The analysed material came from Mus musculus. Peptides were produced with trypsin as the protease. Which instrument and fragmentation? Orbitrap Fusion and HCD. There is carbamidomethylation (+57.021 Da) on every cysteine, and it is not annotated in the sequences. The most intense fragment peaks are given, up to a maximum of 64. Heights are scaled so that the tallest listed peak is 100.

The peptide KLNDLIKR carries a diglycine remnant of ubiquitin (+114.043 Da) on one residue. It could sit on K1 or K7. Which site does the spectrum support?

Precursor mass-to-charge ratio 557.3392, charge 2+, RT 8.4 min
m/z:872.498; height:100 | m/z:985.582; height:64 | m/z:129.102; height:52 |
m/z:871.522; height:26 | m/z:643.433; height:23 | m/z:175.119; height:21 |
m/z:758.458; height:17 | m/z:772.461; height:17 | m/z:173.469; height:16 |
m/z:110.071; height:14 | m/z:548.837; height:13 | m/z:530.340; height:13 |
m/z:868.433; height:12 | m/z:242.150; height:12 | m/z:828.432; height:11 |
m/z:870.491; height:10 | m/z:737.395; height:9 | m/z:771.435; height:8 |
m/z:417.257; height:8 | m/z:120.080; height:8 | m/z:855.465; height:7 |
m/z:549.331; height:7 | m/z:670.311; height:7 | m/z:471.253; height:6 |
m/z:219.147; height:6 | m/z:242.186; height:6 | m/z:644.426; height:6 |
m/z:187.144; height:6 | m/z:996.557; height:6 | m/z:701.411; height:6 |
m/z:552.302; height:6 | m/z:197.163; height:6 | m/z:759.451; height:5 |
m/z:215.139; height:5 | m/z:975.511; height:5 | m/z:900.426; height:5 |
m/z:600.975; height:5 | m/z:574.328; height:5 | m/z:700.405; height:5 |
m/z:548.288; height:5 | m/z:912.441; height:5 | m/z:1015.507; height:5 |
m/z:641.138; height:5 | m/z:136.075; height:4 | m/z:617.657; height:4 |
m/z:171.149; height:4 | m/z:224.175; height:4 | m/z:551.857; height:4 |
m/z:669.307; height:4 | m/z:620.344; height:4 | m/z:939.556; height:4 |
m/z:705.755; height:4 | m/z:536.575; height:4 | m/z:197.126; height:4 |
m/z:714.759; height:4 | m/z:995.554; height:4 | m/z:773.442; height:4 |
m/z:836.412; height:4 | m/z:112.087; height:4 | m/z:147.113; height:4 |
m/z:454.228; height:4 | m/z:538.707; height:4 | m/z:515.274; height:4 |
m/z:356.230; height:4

Answer: K7 (KLNDLIK[GG]R). The ions y4 at 643.433, y6 at 872.498 and y7 at 985.582 fit K7 and not K1.

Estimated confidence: near certain
Annotated peaks: 175.119 y1 +R, 417.257 y2 +K[GG], 530.340 y3 +I, 643.433 y4 +L, 758.458 y5 +D, 872.498 y6 +N, 985.582 y7 +L, 242.186 b2 +KL, 356.230 b3 +N, 471.253 b4 +D, 939.556 b7 +LIK[GG], 855.465 y6-NH3, 224.175 b2-H2O, 454.228 b4-NH3, 548.837 parent-NH3 2+, 112.087 Imm-R-NH3